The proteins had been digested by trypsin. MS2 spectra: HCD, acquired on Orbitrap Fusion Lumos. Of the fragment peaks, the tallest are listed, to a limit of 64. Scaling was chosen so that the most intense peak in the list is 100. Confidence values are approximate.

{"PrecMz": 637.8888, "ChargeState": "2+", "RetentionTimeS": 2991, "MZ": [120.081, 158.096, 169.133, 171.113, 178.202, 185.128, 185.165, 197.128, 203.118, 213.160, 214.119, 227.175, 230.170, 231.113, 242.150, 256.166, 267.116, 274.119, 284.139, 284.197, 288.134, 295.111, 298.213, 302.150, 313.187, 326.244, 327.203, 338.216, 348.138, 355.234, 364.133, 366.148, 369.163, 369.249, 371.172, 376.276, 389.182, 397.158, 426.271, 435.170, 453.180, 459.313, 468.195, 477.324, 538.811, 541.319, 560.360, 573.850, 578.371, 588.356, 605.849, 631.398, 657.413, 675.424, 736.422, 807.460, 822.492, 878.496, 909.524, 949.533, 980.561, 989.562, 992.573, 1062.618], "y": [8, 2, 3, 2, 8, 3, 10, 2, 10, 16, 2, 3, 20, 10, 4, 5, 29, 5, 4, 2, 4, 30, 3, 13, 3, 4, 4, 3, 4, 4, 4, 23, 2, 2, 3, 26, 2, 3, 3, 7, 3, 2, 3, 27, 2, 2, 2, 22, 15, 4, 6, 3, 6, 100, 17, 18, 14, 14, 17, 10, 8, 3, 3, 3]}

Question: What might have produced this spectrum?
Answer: VLLAAAVC[+57.0215]TK[+229.1629] (high, 99%)

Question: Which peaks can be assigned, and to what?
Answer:
477.324	y2+
376.276	y1+
230.170	cleaved tag
807.460	y5+
736.422	y4+
213.160	b2+
878.496	y6+
185.165	a2+
949.533	y7+
256.166	internal LAA
326.244	b3+
588.356	y9++
327.203	internal LAAA
242.150	internal AAV
1062.618	y8+
298.213	internal LLA
313.187	internal AAAV
214.119	internal AAA
369.249	internal LLAA
459.313	y2-H2O+

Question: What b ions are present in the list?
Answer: b2 and b3.

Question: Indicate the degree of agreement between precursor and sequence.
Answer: theoretical_mz=637.8888; error=0.0 ppm.